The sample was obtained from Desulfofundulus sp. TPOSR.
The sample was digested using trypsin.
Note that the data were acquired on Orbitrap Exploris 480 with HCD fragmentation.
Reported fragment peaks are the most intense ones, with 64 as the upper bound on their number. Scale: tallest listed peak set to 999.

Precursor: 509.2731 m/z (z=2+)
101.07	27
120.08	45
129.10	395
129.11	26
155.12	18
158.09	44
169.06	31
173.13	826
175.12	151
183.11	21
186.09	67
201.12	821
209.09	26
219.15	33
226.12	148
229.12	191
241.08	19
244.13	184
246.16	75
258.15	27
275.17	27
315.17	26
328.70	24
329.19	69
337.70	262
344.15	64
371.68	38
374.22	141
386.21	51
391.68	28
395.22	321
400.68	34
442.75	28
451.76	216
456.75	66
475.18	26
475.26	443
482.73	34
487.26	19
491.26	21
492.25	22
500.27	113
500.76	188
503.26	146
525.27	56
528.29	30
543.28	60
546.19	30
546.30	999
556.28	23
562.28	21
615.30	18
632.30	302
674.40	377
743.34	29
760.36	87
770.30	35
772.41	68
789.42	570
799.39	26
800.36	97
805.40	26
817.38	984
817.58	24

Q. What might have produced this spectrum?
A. {"DLDKATQAR": 0.99}

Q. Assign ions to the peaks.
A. y5 = 546.30, a2 = 201.12, y7 = 789.42, y4 = 475.26, y6 = 674.40, y7^2 = 395.22, y6^2 = 337.70, y8^2 = 451.76, b2 = 229.12, precursor-NH3^2 = 500.76, internal-DK = 244.13, y1 = 175.12, y3 = 374.22, precursor-H2O^2 = 500.27, y2 = 246.16, y6-NH3^2 = 329.19, b3 = 344.15, b5 = 543.28, b5-H2O = 525.27, y7-H2O^2 = 386.21, y1-NH3 = 158.09, y5-H2O = 528.29, y8-H2O^2 = 442.75, immonium Q = 101.07, immonium R = 129.11, internal-DKA = 315.17, y6-H2O^2 = 328.70

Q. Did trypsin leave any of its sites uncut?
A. No cut occurred after K4, so the count is 1.

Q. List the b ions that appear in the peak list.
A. b2, b3 and b5.